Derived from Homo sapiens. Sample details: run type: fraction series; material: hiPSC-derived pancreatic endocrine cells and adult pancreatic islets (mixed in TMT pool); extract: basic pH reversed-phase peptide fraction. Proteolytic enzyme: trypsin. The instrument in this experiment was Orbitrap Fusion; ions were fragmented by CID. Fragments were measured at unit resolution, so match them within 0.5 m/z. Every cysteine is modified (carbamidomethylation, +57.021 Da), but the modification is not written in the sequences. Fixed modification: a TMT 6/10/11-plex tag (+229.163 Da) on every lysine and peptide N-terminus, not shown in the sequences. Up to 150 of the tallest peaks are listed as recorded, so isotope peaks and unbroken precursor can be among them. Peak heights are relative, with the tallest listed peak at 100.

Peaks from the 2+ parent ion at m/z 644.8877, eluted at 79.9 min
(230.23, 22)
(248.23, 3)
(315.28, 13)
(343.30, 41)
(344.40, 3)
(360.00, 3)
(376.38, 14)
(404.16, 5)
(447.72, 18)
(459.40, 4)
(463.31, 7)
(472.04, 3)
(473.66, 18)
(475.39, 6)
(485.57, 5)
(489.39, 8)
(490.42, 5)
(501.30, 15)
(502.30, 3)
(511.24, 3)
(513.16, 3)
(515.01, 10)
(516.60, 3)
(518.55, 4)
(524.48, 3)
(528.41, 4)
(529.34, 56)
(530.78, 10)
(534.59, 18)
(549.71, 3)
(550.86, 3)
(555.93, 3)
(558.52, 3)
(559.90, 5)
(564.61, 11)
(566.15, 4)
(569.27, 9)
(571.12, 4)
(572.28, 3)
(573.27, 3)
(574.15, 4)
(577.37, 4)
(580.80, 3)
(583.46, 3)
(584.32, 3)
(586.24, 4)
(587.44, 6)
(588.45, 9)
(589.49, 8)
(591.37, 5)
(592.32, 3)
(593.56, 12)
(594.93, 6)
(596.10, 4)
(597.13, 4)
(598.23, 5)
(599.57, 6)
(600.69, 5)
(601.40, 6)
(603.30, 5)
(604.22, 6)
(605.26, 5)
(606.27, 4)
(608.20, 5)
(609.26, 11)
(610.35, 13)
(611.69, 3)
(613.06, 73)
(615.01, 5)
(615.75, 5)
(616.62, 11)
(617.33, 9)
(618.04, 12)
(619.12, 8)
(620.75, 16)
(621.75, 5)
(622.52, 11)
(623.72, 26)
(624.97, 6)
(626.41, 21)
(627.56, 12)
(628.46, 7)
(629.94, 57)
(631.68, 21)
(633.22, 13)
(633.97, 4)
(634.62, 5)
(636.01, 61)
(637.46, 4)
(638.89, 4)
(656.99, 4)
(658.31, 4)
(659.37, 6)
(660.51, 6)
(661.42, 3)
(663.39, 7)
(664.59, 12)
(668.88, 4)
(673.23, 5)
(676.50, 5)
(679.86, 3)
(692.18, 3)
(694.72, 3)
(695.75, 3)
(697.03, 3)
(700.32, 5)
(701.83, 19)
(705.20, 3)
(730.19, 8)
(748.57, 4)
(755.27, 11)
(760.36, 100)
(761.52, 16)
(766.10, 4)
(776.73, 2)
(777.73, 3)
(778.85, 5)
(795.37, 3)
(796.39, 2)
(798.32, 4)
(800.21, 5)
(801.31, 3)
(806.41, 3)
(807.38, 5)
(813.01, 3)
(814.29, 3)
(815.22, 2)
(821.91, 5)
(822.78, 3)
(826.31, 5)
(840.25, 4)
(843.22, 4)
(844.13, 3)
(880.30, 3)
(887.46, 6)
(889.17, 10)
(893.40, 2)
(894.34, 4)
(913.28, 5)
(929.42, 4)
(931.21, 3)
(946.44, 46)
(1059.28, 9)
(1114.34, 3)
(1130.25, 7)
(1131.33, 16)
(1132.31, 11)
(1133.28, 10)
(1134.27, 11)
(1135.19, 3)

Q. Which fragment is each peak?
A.
- 376.38: y1
- 463.31: y2
- 534.59: y3
- 663.39: y4
- 760.36: y5
- 946.44: y6
- 343.30: b1
- 529.34: b2
- 626.41: b3
- 755.27: b4
- 315.28: a1
- 501.30: a2
- 636.01: precursor-H2O++
- 761.52: y5 iso1

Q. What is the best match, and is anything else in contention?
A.
  LWPEASK [near certain]

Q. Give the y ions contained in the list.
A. y1, y2, y3, y4, y5 and y6.